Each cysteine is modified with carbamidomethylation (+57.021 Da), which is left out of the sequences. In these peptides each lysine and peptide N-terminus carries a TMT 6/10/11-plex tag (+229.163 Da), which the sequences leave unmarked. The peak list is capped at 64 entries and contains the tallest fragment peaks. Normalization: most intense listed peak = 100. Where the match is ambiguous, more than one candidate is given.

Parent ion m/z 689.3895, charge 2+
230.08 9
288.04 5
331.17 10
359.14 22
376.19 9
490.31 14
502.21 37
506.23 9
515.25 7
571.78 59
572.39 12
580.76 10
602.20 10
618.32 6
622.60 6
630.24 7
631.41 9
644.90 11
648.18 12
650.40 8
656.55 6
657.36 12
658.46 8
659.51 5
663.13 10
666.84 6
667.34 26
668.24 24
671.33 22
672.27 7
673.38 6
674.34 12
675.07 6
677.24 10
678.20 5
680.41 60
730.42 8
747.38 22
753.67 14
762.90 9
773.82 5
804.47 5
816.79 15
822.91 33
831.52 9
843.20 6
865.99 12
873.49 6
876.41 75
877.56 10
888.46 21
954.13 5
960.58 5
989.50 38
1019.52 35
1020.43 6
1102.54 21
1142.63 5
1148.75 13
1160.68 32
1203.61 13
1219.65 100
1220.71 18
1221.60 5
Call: EMGTVELLTR
Estimated confidence: confident
Lower-ranked matches: none in contention
Modifications: only the fixed ones
Calculated monoisotopic mass: 1376.7536 Da
Precursor error: +7.8 ppm
From protein: RNA polymerase sigma factor RpoD (rpoD, P00579)
Residues: 104-113
Stretches of unproven order: none
Annotated peaks: a1 (331.17) | b1 (359.14) | b2 (490.31) | y4 (502.21) | b4-H2O (630.24) | y5 (631.41) | b4 (648.18) | precursor-H2O 2+ (680.41) | y6 (730.42) | b5 (747.38) | y7 (831.52) | b6 (876.41) | b6 isotope (877.56) | y8 (888.46) | b7 (989.50) | y9 (1019.52) | y9 isotope (1020.43) | b8 (1102.54) | b9 (1203.61)

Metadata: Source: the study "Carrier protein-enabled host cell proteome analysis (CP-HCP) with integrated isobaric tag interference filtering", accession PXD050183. Sample species: Escherichia coli. The peptides result from digestion with trypsin. Measured on Orbitrap Fusion (CID). Fragment tolerance: 0.5 m/z.